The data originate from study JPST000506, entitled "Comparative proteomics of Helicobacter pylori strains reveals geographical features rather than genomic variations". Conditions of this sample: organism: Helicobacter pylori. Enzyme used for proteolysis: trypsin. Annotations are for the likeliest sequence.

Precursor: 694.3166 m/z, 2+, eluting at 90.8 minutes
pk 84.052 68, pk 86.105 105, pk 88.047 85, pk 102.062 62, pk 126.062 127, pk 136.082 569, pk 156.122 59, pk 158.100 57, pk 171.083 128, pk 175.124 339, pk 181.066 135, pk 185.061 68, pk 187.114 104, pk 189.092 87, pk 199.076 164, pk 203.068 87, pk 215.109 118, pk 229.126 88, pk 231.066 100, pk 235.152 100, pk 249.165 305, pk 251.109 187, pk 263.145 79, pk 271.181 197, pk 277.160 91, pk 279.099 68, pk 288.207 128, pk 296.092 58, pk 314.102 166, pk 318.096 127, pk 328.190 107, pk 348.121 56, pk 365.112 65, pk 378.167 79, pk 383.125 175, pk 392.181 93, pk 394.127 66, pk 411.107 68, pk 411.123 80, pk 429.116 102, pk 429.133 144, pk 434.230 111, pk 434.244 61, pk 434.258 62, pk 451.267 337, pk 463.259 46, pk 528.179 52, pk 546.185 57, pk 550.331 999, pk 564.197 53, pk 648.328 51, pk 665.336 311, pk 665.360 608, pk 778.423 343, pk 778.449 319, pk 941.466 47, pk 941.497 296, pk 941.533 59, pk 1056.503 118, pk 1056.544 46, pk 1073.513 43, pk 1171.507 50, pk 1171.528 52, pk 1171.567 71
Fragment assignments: 175.12: y1 | 189.09: a2 | 199.08: b2-H2O | 203.07: internal SD | 231.07: internal DD | 249.17: internal YI-CO | 271.18: y2-NH3 | 277.16: internal YI | 279.10: internal DY | 288.21: y2 | 314.10: b3-H2O | 318.10: internal SDD | 328.19: internal IDV | 378.17: internal DVY | 392.18: internal DYI | 394.13: internal DDY | 429.13: b4-H2O | 434.24: y3-NH3 | 451.27: y3 | 550.33: y4 | 648.33: y5-NH3 | 665.36: y5 | 778.45: y6 | 941.50: y7 | 1056.54: y8 | 1171.57: y9
Leading candidate: ESDDYIDVYIR
Confidence in the match: 99%
Other contenders: none in contention
Modified residues: none; Formula: C61H90N14O23; Explained intensity: 55%; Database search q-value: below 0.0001; Precursor neutral mass: 1386.619 Da; Order not fixed by the main ion series: E1-S2